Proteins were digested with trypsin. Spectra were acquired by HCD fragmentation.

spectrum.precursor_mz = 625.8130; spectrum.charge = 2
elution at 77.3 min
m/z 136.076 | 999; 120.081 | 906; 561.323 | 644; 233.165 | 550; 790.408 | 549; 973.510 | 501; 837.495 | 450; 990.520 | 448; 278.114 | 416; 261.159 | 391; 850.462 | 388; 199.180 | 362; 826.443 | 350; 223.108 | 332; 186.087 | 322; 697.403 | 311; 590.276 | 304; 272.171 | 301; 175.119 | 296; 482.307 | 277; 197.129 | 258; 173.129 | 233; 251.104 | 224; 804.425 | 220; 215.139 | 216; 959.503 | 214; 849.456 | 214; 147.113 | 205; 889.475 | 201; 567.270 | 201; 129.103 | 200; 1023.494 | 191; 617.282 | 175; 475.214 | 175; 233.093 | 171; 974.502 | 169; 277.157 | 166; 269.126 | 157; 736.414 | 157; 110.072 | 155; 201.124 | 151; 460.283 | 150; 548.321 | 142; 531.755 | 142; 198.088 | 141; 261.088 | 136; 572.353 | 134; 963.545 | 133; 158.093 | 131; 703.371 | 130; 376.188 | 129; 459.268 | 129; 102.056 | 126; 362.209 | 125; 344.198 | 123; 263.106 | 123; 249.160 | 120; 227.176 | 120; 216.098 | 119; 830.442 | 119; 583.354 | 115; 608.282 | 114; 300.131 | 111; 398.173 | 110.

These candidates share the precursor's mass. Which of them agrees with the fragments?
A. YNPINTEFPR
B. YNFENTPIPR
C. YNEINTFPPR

The peptide is YNFENTPIPR (B).

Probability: 99%
Fragment matches: 136.076 = imm(Y), 120.081 = imm(F), 973.510 = y8+, 278.114 = b2+, 826.443 = y7+, 697.403 = y6+, 272.171 = y2+, 175.119 = y1+, 482.307 = y4+, 261.088 = b2-NH3+, 158.093 = y1-NH3+, 102.056 = imm(E), 583.354 = y5+